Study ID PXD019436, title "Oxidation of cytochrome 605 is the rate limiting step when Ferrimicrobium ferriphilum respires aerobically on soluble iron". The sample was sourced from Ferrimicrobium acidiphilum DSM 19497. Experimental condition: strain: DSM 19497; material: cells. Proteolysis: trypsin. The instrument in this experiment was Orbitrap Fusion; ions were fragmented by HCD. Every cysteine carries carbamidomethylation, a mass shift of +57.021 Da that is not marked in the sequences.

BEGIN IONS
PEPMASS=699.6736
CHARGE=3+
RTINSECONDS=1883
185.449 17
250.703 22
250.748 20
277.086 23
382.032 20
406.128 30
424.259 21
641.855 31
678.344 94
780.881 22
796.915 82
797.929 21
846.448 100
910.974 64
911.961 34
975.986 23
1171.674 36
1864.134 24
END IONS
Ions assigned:
1171.67: y10
796.92: y13^2+
846.45: y14^2+
910.97: y15^2+
277.09: b2
406.13: b3
641.86: y11-18^2+
678.34: precursor-64^3+
Possible sequences: {"M[Oxidation]Q[Deamidated]EVYQ[Deamidated]EPIKESLVTER": "90%"}
Chemical formula: C90H145N21O34S; Monoisotopic mass: 2095.9984 Da; Matched intensity: 67%; Source protein: Putative oxidoreductase (FEAC_05060, A0A0D8FWX2); Protein positions: 107-123; Order taken from the database: M1-Q2, Y5-E7, P8-R17